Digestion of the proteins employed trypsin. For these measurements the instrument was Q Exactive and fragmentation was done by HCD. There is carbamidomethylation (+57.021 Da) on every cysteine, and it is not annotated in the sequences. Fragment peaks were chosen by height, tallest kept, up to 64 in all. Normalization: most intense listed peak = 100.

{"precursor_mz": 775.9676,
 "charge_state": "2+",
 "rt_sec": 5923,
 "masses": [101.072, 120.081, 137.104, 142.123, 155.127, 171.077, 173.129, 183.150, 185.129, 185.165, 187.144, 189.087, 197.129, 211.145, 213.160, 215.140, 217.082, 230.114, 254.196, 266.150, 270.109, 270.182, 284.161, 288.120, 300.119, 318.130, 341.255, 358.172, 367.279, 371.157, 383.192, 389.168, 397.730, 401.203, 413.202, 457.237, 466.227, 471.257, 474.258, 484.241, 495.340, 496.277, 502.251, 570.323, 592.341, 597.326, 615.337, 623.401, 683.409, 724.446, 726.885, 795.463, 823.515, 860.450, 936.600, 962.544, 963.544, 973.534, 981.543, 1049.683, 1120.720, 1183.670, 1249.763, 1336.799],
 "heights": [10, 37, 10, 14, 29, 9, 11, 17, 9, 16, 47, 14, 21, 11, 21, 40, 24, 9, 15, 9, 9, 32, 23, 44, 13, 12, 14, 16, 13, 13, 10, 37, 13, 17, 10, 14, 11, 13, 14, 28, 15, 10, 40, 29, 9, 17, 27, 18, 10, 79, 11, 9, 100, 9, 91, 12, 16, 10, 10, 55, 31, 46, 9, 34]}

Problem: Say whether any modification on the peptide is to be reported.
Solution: Yes. What should be reported: a heavy SILAC label on K14.

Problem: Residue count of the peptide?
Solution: 14 amino acid residues.

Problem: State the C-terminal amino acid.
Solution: K (lysine).

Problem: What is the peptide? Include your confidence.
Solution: ITSEALLVTQQLVK(+8.01) [99%]

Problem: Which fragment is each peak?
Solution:
155.13	y1
254.20	y2
367.28	y3
495.34	y4
623.40	y5
724.45	y6
823.52	y7
936.60	y8
1049.68	y9
1120.72	y10
1249.76	y11
1336.80	y12
215.14	b2
502.25	b5
615.34	b6
197.13	b2-18
284.16	b3-18
413.20	b4-18
484.24	b5-18
597.33	b6-18
187.14	a2
474.26	a5
171.08	TS-18 internal
185.13	AL internal
185.17	LV-28 internal
189.09	TS internal
213.16	LV internal
217.08	SE internal
230.11	TQ internal
270.11	SEA-18 internal
288.12	SEA internal
300.12	TSE-18 internal
318.13	TSE internal
358.17	TQQ internal
389.17	TSEA internal
401.20	SEAL internal
471.26	TQQL internal
101.07	imm(Q)

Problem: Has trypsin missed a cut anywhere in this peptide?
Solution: None.

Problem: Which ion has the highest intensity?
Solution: Identity of m/z 823.515: y7 - the last 7 residues (VTQQLVK), charge 1+.

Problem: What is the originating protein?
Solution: Cullin-associated NEDD8-dissociated protein 1 (CAND1, Q86VP6), residues 535 to 548.